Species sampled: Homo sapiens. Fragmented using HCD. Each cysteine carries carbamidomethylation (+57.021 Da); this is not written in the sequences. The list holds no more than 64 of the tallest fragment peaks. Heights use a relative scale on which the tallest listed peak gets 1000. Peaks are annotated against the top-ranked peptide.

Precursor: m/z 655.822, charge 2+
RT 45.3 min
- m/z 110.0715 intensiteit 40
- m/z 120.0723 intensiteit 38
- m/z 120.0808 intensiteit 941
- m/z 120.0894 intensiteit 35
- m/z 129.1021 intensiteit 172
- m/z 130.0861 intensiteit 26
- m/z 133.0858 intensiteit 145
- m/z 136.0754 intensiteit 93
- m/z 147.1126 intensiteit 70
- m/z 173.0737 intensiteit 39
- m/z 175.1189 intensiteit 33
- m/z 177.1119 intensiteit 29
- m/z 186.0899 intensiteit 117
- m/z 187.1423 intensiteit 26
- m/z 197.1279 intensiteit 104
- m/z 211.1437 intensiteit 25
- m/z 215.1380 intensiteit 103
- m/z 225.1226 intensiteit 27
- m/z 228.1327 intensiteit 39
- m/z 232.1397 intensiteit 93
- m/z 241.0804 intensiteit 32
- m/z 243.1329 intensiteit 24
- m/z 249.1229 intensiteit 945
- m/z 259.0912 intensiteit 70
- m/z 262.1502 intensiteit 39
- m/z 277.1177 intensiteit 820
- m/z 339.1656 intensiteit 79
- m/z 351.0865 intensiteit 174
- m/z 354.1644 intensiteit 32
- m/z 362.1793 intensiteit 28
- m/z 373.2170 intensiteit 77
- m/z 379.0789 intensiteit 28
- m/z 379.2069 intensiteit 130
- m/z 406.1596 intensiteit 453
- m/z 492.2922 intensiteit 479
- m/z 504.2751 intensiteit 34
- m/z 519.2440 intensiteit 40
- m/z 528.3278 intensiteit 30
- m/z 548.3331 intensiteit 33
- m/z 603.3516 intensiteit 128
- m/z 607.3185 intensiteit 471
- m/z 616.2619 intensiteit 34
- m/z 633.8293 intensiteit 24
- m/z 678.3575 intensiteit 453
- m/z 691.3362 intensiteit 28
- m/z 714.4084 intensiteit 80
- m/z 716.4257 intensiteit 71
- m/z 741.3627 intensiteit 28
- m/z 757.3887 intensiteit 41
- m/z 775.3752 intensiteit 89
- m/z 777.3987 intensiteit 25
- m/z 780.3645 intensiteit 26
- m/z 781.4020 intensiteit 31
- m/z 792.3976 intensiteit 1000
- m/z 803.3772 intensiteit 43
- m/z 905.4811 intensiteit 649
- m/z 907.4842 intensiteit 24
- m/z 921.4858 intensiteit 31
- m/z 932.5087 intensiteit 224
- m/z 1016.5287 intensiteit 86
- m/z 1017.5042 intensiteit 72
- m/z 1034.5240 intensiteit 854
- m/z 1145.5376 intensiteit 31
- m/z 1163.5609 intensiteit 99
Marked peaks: [(792.40, "y7"), (249.12, "a2"), (120.08, "imm. F"), (1034.52, "y9"), (277.12, "b2"), (905.48, "y8"), (492.29, "y4"), (607.32, "y5"), (678.36, "y6"), (406.16, "b3"), (379.21, "y3"), (215.14, "internal-EL-CO"), (1163.56, "y10"), (232.14, "y2"), (775.38, "y7-NH3"), (1017.50, "y9-NH3"), (259.09, "internal-EE"), (519.24, "b4"), (228.13, "internal-LN"), (616.26, "b5-NH3"), (241.08, "internal-EE-H2O"), (362.18, "y3-NH3"), (225.12, "internal-EL-H2O"), (243.13, "internal-EL")]
Proposed peptide: FEELNADLFRG
P(correct): 99%
Mods: none
Theoretical neutral mass: 1309.6303 Da
Matched intensity: 77%
Observed mass: 1309.629 Da
Order not fixed by the main ion series: R10-G11